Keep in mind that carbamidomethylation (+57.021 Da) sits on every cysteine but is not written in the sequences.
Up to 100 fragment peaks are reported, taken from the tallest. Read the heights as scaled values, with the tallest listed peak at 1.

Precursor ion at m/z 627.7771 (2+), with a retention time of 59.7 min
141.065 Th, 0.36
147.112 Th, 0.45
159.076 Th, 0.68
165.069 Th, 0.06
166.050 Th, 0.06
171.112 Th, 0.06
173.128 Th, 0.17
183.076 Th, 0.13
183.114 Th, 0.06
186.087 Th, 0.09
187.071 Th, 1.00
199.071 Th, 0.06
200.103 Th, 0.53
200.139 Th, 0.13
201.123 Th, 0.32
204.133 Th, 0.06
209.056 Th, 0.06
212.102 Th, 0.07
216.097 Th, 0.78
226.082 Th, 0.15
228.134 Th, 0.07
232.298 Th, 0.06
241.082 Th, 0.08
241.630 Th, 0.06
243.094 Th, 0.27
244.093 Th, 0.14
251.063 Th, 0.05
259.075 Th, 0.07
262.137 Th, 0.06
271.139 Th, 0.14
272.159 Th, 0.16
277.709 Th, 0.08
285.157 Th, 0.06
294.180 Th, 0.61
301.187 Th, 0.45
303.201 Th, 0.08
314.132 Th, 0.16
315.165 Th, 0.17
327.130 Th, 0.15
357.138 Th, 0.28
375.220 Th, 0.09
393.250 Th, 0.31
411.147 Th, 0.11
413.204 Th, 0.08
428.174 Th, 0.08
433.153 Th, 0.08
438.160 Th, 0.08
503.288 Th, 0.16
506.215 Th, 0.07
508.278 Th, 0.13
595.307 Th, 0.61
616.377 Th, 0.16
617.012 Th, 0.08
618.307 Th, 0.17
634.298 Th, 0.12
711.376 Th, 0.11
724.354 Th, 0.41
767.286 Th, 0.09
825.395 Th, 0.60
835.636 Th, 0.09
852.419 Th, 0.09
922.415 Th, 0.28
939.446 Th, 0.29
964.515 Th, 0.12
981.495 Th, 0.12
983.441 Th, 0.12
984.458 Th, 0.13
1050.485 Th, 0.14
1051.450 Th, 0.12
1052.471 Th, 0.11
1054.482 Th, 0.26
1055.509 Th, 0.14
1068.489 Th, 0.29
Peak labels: 147.112 = y1, 294.180 = y2, 393.250 = y3, 508.278 = y4, 595.307 = y5, 724.354 = y6, 825.395 = y7, 413.204 = y7++, 939.446 = y8, 1068.489 = y9, 187.071 = b2, 922.415 = y8-NH3, 1050.485 = y9-H2O, 1051.450 = y9-NH3, 159.076 = a2, 216.097 = int NT, 226.082 = int EN-H2O, 244.093 = int EN, 433.153 = int TESD
Proposed peptides:
1) GEENTESDVFK: almost certain
Modified residues: none | Chemical formula: C52H79N13O23 | Precursor mass error: -1.2 ppm | Share of listed intensity explained: 50% | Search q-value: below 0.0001 | From protein: Putative hemagglutinin/hemolysin-related protein (Bd0688, Q6MQ00) | Location: 115-125 | Organism: Bdellovibrio bacteriovorus | Stretches of unproven order: G1-E2

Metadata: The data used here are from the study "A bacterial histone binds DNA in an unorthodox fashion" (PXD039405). Sample conditions: organism: Bdellovibrio bacteriovorus; material: cells; extract: whole cell extract; method: Q Exactive, HCD, 120 min gradient. Digest: trypsin. Note that fragmentation was by HCD.